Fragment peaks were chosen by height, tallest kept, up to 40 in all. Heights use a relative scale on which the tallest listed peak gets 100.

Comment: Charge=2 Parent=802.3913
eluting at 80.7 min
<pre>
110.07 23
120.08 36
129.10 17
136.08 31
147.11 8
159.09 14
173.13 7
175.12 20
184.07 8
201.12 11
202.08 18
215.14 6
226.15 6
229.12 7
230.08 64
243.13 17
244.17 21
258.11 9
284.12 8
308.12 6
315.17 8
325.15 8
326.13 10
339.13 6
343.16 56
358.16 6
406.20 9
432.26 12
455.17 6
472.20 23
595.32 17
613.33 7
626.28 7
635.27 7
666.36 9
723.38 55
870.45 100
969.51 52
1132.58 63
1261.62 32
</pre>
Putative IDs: {"NDLEYVFGAYGSLR": "99%"}
Modified residues: none
Chemical formula: C73H106N18O23
Monoisotopic mass: 1602.7678 Da
Matched intensity: 84%
Bond coverage: 10 of 13
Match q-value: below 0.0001
Protein: Serine/arginine-rich splicing factor x16 (x16, Q9V3V0)
Residues: 22-35
Species: Drosophila melanogaster
Observed mass: 1602.768 Da
Peak identities: 120.08 = imm F, 136.08 = imm Y, 173.13 = internal-SL-CO, 175.12 = y1, 201.12 = internal-SL, 202.08 = a2, 215.14 = internal-LE-CO, 229.12 = internal-DL, 230.08 = b2, 243.13 = internal-LE, 308.12 = internal-YGS, 315.17 = a3, 325.15 = b3-H2O, 326.13 = b3-NH3, 343.16 = b3, 358.16 = internal-DLE, 406.20 = internal-LEY, 432.26 = y4, 455.17 = b4-NH3, 472.20 = b4, 595.32 = y5, 635.27 = b5, 666.36 = y6, 723.38 = y7, 870.45 = y8, 969.51 = y9, 1132.58 = y10, 1261.62 = y11

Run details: Species of origin: Drosophila melanogaster. The protease used was trypsin. Measured on Q Exactive (HCD).